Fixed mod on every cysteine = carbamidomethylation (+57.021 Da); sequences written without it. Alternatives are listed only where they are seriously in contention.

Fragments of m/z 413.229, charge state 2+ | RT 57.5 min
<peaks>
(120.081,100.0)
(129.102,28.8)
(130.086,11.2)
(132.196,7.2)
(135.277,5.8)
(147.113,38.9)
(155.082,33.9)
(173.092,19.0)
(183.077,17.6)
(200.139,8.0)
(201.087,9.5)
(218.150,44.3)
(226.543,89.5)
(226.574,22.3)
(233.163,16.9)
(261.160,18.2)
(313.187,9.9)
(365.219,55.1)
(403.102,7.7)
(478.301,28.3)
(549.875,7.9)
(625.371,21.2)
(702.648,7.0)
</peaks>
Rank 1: EAFLFAK - 0.99
Modifications: none | Elemental formula: C41H60N8O10 | Monoisotopic mass: 824.4432 Da | Intensity explained: 70% | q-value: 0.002 | Neutral mass: 824.443 Da | Order not shown by the fragments: E1-A2
Matched peaks:
147.113: y1
218.150: y2
365.219: y3
478.301: y4
625.371: y5
313.187: y5^2
201.087: b2
129.102: y1-H2O
130.086: y1-NH3
200.139: y2-H2O
183.077: b2-H2O
173.092: a2
233.163: int(FL-CO)
261.160: int(FL)
120.081: imm. F

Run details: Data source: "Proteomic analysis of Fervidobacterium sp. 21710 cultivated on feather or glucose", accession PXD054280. Conditions of this sample: organism: Fervidobacterium sp; strain: DSM 21710; genome: CP126500. Digestion was done with trypsin. Instrument: Orbitrap Exploris 480.